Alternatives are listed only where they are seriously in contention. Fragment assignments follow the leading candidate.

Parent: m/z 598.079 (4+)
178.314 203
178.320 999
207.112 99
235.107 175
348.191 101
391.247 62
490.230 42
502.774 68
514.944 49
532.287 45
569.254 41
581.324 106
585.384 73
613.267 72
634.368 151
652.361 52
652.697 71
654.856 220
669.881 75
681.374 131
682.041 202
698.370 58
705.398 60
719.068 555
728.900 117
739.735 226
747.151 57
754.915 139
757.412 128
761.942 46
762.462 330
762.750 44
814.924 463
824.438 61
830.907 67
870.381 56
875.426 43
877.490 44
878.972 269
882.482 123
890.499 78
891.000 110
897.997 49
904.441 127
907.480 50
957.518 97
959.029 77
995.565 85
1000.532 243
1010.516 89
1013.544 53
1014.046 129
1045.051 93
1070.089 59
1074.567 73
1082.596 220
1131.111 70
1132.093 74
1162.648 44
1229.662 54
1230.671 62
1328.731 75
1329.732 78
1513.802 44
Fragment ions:
m/z 652.36: y18^3
m/z 681.37: y19^3 +S
m/z 719.07: y20^3 +I
m/z 391.25: z3 +FLK
m/z 634.37: z6 +GVS
m/z 762.46: z7 +K
m/z 877.49: z8 +D
m/z 581.32: z11^2 +VQG
m/z 654.86: z12^2 +F
m/z 698.37: z13^2 +S
m/z 754.92: z14^2 +L
m/z 1013.54: z19^2
m/z 1070.09: z20^2 +I
m/z 762.75: z21^3 +F
m/z 235.11: b2 +SF
m/z 348.19: b3 +I
m/z 882.48: c8
m/z 995.57: c9 +L
m/z 1082.60: c10 +S
m/z 1229.66: c11 +F
m/z 1328.73: c12 +V
m/z 728.90: c13^2 +Q
m/z 1513.80: c14 +G
m/z 757.41: c14^2
m/z 814.92: c15^2 +D
m/z 878.97: c16^2 +K
m/z 907.48: c17^2 +G
m/z 1000.53: c19^2 +VS
m/z 1162.65: z11+1
m/z 207.11: a2
m/z 652.70: y18^3 M+1
m/z 1230.67: c11 M+1
m/z 1329.73: c12 M+1
Peptide: SFISPVPHLSFVQGDKGVSFLK (99%)
Mods: none
Molecular formula: C113H173N27O30
Monoisotopic mass: 2388.2842 Da
Precursor neutral mass: 2388.287 Da

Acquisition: Conditions of this sample: organism: Homo sapiens; method: Orbitrap Fusion Lumos, trypsin digest, EThcD. Digested with trypsin. Which fragmentation method? EThcD.